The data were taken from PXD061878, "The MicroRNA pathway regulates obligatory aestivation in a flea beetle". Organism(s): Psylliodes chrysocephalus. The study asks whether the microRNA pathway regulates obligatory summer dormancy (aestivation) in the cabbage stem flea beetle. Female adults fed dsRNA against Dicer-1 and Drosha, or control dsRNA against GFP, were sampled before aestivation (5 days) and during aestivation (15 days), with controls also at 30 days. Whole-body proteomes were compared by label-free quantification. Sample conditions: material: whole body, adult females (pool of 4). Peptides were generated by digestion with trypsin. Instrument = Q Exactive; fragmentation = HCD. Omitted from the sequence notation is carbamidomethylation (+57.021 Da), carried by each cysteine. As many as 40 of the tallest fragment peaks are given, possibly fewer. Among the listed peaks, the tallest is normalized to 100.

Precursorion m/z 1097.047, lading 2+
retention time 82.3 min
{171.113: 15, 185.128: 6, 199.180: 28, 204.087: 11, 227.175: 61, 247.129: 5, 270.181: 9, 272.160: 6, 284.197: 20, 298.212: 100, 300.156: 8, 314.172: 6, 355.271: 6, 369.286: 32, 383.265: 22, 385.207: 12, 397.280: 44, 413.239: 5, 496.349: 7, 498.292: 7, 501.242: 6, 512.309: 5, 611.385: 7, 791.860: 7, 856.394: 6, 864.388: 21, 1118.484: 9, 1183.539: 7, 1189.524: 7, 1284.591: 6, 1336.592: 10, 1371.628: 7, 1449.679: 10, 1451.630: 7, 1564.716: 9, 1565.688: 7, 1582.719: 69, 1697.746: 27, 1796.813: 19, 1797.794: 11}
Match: ILAVVDPNSTGYVHFDAFLD (99%)
PTMs: none; Molecular formula: C102H149N23O31; Theoretical neutral mass: 2192.0790 Da; Intensity explained: 82%; Bond coverage: 10 of 19; Taxon: Psylliodes chrysocephalus; Specificity: one end was not made by the enzyme
What each peak is: 171.113 [internal AV] | 185.128 [internal LA] | 199.180 [a2] | 227.175 [b2] | 247.129 [y2] | 270.181 [internal AVV] | 284.197 [internal LAV] | 298.212 [b3] | 314.172 [internal VVD] | 369.286 [a4] | 383.265 [internal LAVV] | 385.207 [internal AVVD] | 397.280 [b4] | 496.349 [b5] | 791.860 [y14²⁺] | 864.388 [y7] | 1183.539 [y10] | 1284.591 [y11] | 1371.628 [y12] | 1564.716 [y14-H2O] | 1565.688 [y14-NH3] | 1582.719 [y14] | 1697.746 [y15] | 1796.813 [y16]